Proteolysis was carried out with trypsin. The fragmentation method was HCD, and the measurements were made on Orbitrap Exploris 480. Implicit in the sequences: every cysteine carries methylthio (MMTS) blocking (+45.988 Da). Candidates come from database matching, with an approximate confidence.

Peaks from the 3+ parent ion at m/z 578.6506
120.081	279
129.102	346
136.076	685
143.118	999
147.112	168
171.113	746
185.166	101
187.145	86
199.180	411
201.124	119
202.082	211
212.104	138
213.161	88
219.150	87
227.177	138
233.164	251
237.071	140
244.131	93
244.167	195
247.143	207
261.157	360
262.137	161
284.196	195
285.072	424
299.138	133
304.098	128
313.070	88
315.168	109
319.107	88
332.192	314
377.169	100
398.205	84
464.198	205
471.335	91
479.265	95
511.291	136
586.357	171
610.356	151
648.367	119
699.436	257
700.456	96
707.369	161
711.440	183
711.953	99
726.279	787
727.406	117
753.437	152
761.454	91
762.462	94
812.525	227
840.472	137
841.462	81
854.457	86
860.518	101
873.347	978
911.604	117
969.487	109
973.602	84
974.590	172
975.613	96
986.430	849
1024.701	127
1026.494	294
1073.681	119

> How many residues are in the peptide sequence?
15 residues long.

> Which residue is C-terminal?
Lysine, symbol K.

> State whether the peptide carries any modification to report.
Modifications to report: none.

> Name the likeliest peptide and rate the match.
YCPNSVLVIIDVKPK (high, 99%)

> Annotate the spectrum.
- y1, 147.112
- y2, 244.167
- y4, 471.335
- y5, 586.357
- y6, 699.436
- y7, 812.525
- y8, 911.604
- y13++, 711.440
- b2, 313.070
- y1-H2O, 129.102
- a2, 285.072
- imm Y, 136.076
Looks chimeric with: AVLFCLSDDK [z=2] - b2 171.113, b3 284.196, y3 377.169, y4 464.198, y6 726.279, y7 873.347, y8 986.430